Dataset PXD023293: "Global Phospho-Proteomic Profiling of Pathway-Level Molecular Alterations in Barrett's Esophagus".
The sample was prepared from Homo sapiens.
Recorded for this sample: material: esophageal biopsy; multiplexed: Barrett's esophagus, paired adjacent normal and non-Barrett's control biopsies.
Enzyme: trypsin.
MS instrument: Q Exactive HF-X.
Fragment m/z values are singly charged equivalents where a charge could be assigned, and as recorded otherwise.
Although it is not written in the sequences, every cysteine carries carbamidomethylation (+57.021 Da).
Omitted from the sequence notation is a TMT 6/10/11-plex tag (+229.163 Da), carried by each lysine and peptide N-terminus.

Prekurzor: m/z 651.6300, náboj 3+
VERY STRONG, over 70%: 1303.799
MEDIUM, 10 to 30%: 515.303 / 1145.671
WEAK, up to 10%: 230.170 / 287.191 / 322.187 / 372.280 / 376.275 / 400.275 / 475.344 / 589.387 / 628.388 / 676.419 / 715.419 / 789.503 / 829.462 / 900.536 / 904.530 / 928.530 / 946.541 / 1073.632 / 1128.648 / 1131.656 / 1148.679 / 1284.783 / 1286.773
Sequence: TTPEPCELDDEDFR
ID confidence: tentative
Measured neutral mass: 1951.868 Da
Annotated peaks: 322.187 = y2 | 230.170 = tag ion